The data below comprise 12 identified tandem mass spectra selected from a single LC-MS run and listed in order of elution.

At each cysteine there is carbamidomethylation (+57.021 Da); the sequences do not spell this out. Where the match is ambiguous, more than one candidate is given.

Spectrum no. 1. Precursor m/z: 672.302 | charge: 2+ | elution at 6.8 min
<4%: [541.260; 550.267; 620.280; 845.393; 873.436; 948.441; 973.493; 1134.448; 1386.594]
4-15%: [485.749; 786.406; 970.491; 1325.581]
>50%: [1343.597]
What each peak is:
* 786.406 = y6
* 873.436 = y7 +S
* 970.491 = y8 +P
* 485.749 = y8^2
* 550.267 = y9^2 +E
* 541.260 = y9-H2O^2
* 1343.597 = prec
Best hit: (ac)-SDEPSPEEQKR
Est. probability: 0.90
Organism: Periconia digitata

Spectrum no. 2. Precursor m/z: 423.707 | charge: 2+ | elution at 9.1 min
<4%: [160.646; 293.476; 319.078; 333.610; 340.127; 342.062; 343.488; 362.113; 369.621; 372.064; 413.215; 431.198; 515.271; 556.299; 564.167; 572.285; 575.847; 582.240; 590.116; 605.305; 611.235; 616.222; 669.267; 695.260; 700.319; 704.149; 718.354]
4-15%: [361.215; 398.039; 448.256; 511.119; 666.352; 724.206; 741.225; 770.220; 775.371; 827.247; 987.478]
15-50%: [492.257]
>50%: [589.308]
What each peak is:
* 361.215 = y3 +VSR
* 492.257 = y4 +M
* 589.308 = y5 +P
* 718.354 = y6 +E
* 775.371 = y7 +G
* 572.285 = y5-NH3
Best hit: AGEPMVSR
Est. probability: 0.99
Organism: Periconia digitata

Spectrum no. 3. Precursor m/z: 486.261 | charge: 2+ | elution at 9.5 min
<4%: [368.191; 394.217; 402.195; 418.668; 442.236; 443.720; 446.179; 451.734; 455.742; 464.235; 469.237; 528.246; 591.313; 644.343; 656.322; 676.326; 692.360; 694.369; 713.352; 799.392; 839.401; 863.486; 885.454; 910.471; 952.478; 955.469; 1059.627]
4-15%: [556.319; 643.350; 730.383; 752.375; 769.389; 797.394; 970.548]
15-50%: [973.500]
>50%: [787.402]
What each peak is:
* 556.319 = y5
* 643.350 = y6 +S
* 730.383 = y7 +S
* 787.402 = y8 +G
* 442.236 = y4-NH3
* 713.352 = y7-NH3
* 769.389 = y8-H2O
Best hit: AIGSSPNAVR
Est. probability: 0.90
Organism: Periconia digitata

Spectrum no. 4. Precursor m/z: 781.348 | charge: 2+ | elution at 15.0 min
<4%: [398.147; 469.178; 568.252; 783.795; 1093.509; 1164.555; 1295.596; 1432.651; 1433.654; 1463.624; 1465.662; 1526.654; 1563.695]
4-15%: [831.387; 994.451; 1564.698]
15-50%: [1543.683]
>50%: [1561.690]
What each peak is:
* 831.387 = y7
* 994.451 = y8 +Y
* 1093.509 = y9 +V
* 1164.555 = y10 +A
* 1295.596 = y11 +M
* 1432.651 = y12 +H
* 398.147 = b3 +EHM
* 469.178 = b4 +A
* 568.252 = b5 +V
* 1561.690 = prec
* 1433.654 = y12 M+1
Best hit: EHMAVYGEDNQLR
Est. probability: 0.99
Organism: Periconia digitata

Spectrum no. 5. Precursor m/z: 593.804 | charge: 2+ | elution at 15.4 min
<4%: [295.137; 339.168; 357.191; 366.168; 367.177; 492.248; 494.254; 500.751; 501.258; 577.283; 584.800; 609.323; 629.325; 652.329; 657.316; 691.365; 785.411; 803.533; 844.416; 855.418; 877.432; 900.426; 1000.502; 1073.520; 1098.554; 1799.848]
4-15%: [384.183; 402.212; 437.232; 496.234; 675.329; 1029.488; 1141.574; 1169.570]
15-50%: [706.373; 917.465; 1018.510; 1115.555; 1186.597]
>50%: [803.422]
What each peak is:
* 496.234 = y4
* 609.323 = y5 +I
* 706.373 = y6 +P
* 803.422 = y7 +P
* 402.212 = y7^2
* 917.465 = y8 +N
* 1018.510 = y9 +T
* 1115.555 = y10 +P
* 384.183 = b4
* 691.365 = b7 +PPI
* 877.432 = b9 +EG
* 785.411 = y7-H2O
* 900.426 = y8-NH3
* 1000.502 = y9-H2O
* 500.751 = y9-H2O^2
* 366.168 = b4-H2O
* 584.800 = prec-H2O^2
* 1186.597 = prec
* 437.232 = internal PPIE
* 494.254 = internal PPIEG
* 657.316 = internal PPIEGY
Best hit: APTNPPIEGYK
Est. probability: 0.99
Organism: Periconia digitata

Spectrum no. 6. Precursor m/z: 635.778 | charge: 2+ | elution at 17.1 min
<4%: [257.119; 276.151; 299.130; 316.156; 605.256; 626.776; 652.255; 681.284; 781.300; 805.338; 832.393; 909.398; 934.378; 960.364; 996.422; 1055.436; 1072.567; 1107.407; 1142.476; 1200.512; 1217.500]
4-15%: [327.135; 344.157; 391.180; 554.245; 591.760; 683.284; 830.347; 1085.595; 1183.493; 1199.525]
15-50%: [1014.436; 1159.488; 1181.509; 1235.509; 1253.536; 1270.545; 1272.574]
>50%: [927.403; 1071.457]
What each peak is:
* 276.151 = y2 +EK
* 391.180 = y3 +D
* 554.245 = y4 +Y
* 683.284 = y5 +E
* 830.347 = y6 +F
* 927.403 = y7 +P
* 1014.436 = y8 +S
* 1071.457 = y9 +G
* 1199.525 = y10 +Q
* 257.119 = b3 +AQG
* 344.157 = b4 +S
* 909.398 = y7-H2O
* 996.422 = y8-H2O
* 1181.509 = y10-H2O
* 327.135 = b4-NH3
* 1107.407 = b10-NH3
* 626.776 = prec-H2O^2
* 1270.545 = prec
* 652.255 = internal PFEYD
* 781.300 = internal PFEYDE
Best hit: AQGSPFEYDEK
Est. probability: 0.99
Organism: Periconia digitata

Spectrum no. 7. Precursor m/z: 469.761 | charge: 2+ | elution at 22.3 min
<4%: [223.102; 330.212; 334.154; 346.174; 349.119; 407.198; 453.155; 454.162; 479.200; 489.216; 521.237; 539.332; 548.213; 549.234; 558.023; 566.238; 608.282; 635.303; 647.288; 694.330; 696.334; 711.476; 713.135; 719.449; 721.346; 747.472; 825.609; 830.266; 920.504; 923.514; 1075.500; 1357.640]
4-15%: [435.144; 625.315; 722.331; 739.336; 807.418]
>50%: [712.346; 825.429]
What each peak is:
* 625.315 = y5
* 712.346 = y6 +S
* 825.429 = y7 +L
* 608.282 = y5-NH3
* 694.330 = y6-H2O
* 807.418 = y7-H2O
Best hit: ILSYDSLK
Est. probability: 0.90
Organism: Periconia digitata

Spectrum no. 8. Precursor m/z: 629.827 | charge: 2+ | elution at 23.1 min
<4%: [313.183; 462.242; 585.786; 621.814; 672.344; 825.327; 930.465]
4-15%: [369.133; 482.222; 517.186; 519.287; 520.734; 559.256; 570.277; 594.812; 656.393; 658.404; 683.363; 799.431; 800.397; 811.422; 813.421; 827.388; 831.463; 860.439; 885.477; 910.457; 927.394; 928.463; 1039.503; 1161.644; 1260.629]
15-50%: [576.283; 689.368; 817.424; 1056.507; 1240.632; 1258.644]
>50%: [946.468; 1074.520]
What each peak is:
* 462.242 = y3 +TWR
* 576.283 = y4 +N
* 689.368 = y5 +L
* 817.424 = y6 +Q
* 946.468 = y7 +E
* 1074.520 = y8 +Q
* 313.183 = b3 +ALQ
* 570.277 = b5 +EQ
* 683.363 = b6 +L
* 559.256 = y4-NH3
* 672.344 = y5-NH3
* 800.397 = y6-NH3
* 928.463 = y7-H2O
* 1056.507 = y8-H2O
* 585.786 = y9-NH3^2
* 1258.644 = prec
Best hit: ALQEQLNTWR
Est. probability: 0.99
Organism: Periconia digitata

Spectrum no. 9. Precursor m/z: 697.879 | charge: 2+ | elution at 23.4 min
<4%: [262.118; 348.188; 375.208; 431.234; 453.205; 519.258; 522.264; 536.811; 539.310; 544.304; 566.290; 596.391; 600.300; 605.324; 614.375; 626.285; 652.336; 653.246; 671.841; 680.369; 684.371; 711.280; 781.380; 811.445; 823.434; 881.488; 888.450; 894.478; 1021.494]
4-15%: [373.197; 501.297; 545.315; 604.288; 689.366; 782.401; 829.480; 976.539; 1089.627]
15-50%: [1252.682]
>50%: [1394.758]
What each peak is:
* 501.297 = y4
* 614.375 = y5 +I
* 829.480 = y7 +SQ
* 976.539 = y8 +F
* 1089.627 = y9 +L
* 545.315 = y9^2
* 1252.682 = y10 +Y
* 566.290 = b5
* 781.380 = b7 +SQ
* 894.478 = b8 +I
* 811.445 = y7-H2O
* 536.811 = y9-NH3^2
* 689.366 = prec-NH3^2
* 1394.758 = prec
* 348.188 = internal AYL
Best hit: AAYLFSQIKPEK
Est. probability: 0.99
Organism: Periconia digitata

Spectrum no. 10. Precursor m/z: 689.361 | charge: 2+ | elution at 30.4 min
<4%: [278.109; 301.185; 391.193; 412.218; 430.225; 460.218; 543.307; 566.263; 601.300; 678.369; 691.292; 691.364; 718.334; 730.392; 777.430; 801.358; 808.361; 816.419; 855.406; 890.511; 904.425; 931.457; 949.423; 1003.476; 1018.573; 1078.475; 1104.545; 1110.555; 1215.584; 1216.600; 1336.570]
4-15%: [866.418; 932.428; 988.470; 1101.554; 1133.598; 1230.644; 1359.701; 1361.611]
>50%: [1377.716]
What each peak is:
* 678.369 = y6
* 777.430 = y7 +V
* 890.511 = y8 +L
* 1018.573 = y10 +GA
* 1133.598 = y11 +D
* 1230.644 = y12 +P
* 601.300 = b6
* 1377.716 = prec
Best hit: FPDGALVESTITK
Est. probability: 0.90
Organism: Periconia digitata

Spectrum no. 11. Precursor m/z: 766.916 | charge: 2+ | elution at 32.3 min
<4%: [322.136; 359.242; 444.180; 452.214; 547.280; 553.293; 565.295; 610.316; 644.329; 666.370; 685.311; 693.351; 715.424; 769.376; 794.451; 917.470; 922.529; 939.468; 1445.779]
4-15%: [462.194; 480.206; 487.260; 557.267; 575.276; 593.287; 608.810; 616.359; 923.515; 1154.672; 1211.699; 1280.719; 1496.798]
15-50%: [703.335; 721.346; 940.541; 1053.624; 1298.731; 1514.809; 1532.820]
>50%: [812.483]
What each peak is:
* 616.359 = y5
* 715.424 = y6 +V
* 812.483 = y7 +P
* 940.541 = y8 +Q
* 1053.624 = y9 +L
* 1154.672 = y10 +T
* 1211.699 = y11 +G
* 1298.731 = y12 +S
* 1445.779 = y13 +F
* 322.136 = b3 +SFS
* 480.206 = b5 +GT
* 593.287 = b6 +L
* 721.346 = b7 +Q
* 917.470 = b9 +PV
* 922.529 = y8-H2O
* 923.515 = y8-NH3
* 1280.719 = y12-H2O
* 462.194 = b5-H2O
* 575.276 = b6-H2O
* 703.335 = b7-H2O
* 452.214 = a5
* 565.295 = a6
* 693.351 = a7
* 1532.820 = prec
* 553.293 = internal PVEQV
Best hit: SFSGTLQPVEQVLK
Est. probability: 0.99
Organism: Periconia digitata

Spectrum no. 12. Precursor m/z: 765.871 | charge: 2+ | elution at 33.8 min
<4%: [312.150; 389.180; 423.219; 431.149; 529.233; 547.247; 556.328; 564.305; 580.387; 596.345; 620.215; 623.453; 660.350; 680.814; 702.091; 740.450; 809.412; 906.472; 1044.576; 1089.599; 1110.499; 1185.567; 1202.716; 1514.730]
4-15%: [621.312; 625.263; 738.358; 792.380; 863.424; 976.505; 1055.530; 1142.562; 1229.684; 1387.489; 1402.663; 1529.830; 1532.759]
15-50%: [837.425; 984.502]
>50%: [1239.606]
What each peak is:
* 738.358 = y6
* 837.425 = y7 +V
* 984.502 = y8 +F
* 1055.530 = y9 +A
* 1142.562 = y10 +S
* 1239.606 = y11 +P
* 1402.663 = y12 +Y
* 389.180 = b4
* 547.247 = b6 +SA
* 906.472 = b9 +FVI
* 529.233 = b6-H2O
Best hit: AGYPSAFVIESDFK
Est. probability: 0.99
Organism: Periconia digitata

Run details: Organism: Periconia digitata. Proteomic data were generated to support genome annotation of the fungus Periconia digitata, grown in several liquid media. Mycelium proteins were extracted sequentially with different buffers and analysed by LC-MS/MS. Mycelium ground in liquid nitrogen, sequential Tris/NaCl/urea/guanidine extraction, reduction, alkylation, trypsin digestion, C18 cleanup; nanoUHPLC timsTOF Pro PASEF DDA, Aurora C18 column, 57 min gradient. Conditions of this sample: strain: Y3 (CNCM I-4278); material: mycelium. Cleaved with trypsin. The data come from timsTOF Pro.